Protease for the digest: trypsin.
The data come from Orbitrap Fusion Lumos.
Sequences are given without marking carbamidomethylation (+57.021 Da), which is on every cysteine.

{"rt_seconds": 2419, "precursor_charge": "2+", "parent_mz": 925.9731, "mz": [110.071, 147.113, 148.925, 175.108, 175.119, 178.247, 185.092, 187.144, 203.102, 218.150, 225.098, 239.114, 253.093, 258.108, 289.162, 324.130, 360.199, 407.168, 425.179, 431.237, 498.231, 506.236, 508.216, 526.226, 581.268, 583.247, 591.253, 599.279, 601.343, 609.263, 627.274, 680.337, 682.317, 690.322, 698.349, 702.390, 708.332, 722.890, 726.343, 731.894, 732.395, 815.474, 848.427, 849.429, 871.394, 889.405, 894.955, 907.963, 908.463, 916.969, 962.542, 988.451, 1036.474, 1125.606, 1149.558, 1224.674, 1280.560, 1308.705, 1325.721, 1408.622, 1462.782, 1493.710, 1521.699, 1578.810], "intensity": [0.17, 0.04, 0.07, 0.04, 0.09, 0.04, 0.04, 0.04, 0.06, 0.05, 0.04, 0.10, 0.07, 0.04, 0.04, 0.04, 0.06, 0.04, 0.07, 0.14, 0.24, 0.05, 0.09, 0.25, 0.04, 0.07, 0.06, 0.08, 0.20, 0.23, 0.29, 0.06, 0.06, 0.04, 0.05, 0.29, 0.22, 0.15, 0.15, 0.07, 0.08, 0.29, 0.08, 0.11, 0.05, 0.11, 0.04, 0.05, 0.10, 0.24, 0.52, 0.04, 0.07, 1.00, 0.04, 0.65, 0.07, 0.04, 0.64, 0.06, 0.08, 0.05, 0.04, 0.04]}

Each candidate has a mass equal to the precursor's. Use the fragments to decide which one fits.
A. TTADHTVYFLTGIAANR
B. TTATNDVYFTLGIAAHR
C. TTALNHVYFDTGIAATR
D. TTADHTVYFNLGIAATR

Final answer: A, TTADHTVYFLTGIAANR.

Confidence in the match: firm
Ion assignments: Imm-H (110.071); a2 (175.108); y1 (175.119); b2-H2O (185.092); b2 (203.102); int DH-CO (225.098); int HT (239.114); int DH (253.093); y2 (289.162); int ADH (324.130); y3 (360.199); int TADH (425.179); y4 (431.237); a5 (498.231); b5-H2O (508.216); b5 (526.226); a6 (599.279); y6 (601.343); b6-H2O (609.263); b6 (627.274); a7 (698.349); y7 (702.390); b7-H2O (708.332); y13-H2O(2+) (722.890); b7 (726.343); y13(2+) (731.894); y13(2+)+i (732.395); y8 (815.474); b8-H2O (871.394); b8 (889.405); p-H2O(2+) (916.969); y9 (962.542); b9 (1036.474); y10 (1125.606); b10 (1149.558); y11 (1224.674); y12-NH3 (1308.705); y12 (1325.721); y13 (1462.782)